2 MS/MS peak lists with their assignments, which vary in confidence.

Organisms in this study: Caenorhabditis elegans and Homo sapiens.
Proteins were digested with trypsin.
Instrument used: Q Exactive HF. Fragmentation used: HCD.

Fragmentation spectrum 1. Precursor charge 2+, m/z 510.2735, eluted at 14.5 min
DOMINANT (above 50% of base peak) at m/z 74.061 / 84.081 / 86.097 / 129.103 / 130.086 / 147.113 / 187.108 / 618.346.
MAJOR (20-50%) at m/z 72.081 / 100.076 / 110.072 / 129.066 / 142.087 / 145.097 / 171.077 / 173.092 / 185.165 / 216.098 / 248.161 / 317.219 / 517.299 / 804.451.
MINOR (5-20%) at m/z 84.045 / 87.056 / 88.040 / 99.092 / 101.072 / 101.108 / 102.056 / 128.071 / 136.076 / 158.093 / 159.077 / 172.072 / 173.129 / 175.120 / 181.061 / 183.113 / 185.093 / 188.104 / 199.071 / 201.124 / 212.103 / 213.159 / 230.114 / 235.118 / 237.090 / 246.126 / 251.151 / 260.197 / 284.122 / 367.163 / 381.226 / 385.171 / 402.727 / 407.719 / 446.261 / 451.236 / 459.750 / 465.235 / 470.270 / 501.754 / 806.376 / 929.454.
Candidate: TNK(cm)TAEGLK [75%]
Observed mass: 1018.532 Da
Fragment matches:
ion	m/z
y1	147.113
y2	260.197
y3	317.219
y4	446.261
y5	517.299
y6	618.346
y7	804.451
y7 2+	402.727
y8 2+	459.750
b2	216.098
y1-H2O	129.103
y1-NH3	130.086
y8-NH3 2+	451.236
b2-NH3	199.071
b3-NH3	385.171
a1	74.061
a2	188.104
prec-NH3 2+	501.754
int(TA-CO)	145.097
int(TA)	173.092
Imm-E-H2O	84.045
Imm-K-NH3	84.081
Imm-L/I	86.097
Imm-N	87.056
Imm-K	101.108
Imm-E	102.056

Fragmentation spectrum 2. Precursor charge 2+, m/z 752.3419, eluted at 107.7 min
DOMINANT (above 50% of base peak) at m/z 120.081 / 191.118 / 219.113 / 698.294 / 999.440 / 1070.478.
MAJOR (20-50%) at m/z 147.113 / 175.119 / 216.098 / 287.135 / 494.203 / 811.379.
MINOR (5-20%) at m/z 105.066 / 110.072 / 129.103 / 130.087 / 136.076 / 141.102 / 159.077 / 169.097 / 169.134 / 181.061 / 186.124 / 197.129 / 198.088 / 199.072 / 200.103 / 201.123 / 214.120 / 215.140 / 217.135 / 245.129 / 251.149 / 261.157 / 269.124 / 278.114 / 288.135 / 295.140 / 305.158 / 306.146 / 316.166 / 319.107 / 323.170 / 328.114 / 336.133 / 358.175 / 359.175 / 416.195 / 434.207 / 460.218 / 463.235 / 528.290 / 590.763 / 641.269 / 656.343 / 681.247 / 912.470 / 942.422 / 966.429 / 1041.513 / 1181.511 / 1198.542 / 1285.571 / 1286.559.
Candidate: no confident match
Observed mass: 1502.669 Da